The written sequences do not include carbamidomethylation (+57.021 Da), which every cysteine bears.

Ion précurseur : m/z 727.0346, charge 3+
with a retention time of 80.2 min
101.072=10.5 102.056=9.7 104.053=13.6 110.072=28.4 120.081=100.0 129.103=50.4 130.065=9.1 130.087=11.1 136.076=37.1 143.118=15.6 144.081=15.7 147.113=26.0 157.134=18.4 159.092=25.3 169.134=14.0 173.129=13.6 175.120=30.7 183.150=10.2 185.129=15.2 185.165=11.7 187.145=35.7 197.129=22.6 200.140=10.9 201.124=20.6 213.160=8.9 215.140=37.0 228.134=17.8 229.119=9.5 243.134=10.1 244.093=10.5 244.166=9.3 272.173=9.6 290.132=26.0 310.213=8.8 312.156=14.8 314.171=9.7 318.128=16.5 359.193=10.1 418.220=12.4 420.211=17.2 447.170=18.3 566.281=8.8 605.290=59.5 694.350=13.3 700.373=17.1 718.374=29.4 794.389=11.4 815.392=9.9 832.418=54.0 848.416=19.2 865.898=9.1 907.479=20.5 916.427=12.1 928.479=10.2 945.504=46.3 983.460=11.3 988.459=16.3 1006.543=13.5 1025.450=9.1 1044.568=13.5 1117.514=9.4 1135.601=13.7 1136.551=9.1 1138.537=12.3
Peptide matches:
* ITGSIADGTDGFVINLGQGTDK, 90%
Elemental formula: C93H151N25O35
Taxon: Homo sapiens
Neutral mass: 2178.082 Da
Fragment matches: 101.072 immonium Q, 120.081 immonium F, 129.103 y1-H2O, 130.087 y1-NH3, 147.113 y1, 157.134 int(IA-CO), 173.129 int(SI-CO), 185.129 int(IA), 185.165 int(VI-CO), 187.145 a2, 197.129 b2-H2O, 200.140 int(IN-CO), 201.124 int(SI), 213.160 int(VI), 215.140 b2, 228.134 int(IN), 244.093 int(ADG), 244.166 a3, 359.193 b4, 420.211 y4, 605.290 y6, 718.374 y7, 815.392 y8-NH3, 832.418 y8, 928.479 y9-NH3, 945.504 y9, 988.459 b11, 1044.568 y10, 1117.514 b12-H2O

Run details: Sample: Homo sapiens. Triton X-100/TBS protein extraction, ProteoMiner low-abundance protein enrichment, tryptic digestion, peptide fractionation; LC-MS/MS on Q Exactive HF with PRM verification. Recorded for this sample: material: kidney tissue; method: LC-MS/MS, Q Exactive HF. Peptides were generated by digestion with trypsin. The experiment used HCD for fragmentation.